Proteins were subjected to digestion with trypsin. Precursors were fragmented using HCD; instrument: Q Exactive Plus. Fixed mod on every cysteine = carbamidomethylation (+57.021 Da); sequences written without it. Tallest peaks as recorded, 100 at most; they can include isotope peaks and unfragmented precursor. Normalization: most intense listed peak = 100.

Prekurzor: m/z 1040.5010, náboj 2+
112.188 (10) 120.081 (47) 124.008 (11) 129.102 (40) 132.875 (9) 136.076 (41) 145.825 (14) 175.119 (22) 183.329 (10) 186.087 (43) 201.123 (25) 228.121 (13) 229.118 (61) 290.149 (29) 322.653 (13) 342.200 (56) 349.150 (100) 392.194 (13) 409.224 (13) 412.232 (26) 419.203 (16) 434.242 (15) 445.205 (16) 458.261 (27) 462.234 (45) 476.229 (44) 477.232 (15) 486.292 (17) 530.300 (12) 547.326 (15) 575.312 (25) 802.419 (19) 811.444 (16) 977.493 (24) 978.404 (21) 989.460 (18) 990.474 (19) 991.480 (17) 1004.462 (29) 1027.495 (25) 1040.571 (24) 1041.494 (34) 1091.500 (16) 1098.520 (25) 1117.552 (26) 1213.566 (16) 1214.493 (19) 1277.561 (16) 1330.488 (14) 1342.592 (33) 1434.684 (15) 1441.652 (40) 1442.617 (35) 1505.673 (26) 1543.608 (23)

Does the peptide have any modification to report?
Yes, specifically oxidation on M17.

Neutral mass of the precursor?
The calculation (m/z − 1.00728) × 2 returns 2078.987 Da.

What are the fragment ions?
175.12 [y1] | 419.20 [y3] | 476.23 [y4] | 978.40 [y8] | 1091.50 [y9] | 1277.56 [y11] | 186.09 [b2] | 349.15 [b3] | 462.23 [b4] | 575.31 [b5] | 1505.67 [b13] | 412.23 [y4-CH4SO] | 1027.50 [y9-CH4SO] | 1213.57 [y11-CH4SO] | 445.21 [b4-NH3] | 434.24 [a4] | 547.33 [a5] | 342.20 [int(IVE)] | 136.08 [imm(Y)] | 477.23 [y4 13C]

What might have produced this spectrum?
ANYLIVEDAICNEVGPM[Oxidation]R 99%

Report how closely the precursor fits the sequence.
The m/z calculates to 1040.4955, so the error is +5.3 ppm.